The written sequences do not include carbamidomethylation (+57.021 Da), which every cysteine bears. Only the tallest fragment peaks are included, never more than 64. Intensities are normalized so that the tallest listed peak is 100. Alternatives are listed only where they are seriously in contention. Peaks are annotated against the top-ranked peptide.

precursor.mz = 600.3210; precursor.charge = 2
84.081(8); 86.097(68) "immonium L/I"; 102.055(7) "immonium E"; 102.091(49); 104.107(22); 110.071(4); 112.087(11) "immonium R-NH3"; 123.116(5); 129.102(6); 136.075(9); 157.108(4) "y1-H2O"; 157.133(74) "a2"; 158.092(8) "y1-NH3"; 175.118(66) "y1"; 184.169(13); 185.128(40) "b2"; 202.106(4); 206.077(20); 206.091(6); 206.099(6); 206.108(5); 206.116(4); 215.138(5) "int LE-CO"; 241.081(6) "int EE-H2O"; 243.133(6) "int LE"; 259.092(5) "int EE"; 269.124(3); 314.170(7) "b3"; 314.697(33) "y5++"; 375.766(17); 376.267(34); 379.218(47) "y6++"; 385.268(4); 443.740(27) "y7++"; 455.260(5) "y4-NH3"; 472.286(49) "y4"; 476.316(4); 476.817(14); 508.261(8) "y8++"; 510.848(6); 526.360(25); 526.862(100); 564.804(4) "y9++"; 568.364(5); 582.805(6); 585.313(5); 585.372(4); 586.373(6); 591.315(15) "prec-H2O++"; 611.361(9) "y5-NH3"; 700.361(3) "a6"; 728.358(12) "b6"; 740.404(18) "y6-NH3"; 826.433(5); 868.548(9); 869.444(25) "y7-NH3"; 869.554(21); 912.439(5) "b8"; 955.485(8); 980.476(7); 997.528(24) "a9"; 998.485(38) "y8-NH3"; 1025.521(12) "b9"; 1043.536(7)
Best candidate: ALEEERPSLR
Confidence in the match: confident
Next best: none found
Theoretical neutral mass: 1198.6306 Da
Mass error: -2.6 ppm
Intensity explained: 59%
Cleavages seen: 8 of 9
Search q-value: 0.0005
Protein match: Ribonuclease inhibitor (Rnh1, Q91VI7)
Location: 444-453
Species: Mus musculus

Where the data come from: Source organism: Mus musculus. Recorded for this sample: treatment: anti-DBT antibody pull-down. The digesting enzyme was trypsin. Fragmentation was carried out by HCD, with Q Exactive as the instrument.